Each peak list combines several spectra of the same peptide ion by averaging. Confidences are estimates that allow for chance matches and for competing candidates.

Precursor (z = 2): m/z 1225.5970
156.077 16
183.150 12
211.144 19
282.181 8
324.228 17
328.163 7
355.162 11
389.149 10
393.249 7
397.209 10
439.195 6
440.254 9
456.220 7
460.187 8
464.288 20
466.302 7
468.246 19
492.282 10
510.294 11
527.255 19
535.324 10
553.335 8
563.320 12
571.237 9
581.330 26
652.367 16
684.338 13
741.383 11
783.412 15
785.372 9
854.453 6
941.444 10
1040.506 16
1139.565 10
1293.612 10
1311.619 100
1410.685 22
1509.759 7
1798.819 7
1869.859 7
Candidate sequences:
* ADAPLLAC(cam)EVVPSQEETLAQTAH: 99%
Molecular formula: C104H168N28O38S
Monoisotopic mass: 2449.1795 Da
Fragment matches: y1 (156.077), y3 (328.163), y4 (456.220), y5 (527.255), y7 (741.383), y12 (1311.619), y13 (1410.685), y14 (1509.759), y16 (1798.819), y17 (1869.859), b4 (355.162), b5 (468.246), b6 (581.330), b7 (652.367), b9 (941.444), b10 (1040.506), b11 (1139.565), y4-NH3 (439.195), y12-H2O (1293.612), b6-H2O (563.320), a5 (440.254), a6 (553.335), internal PL-CO (183.150), internal PL (211.144), internal APL (282.181), internal PLL (324.228), internal C(cam)EV (389.149), internal DAPL (397.209), internal AC(cam)EV (460.187), internal PSQEE (571.237), internal PLLAC(cam)E (684.338)

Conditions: Species of origin: Escherichia coli. Fragmentation = HCD.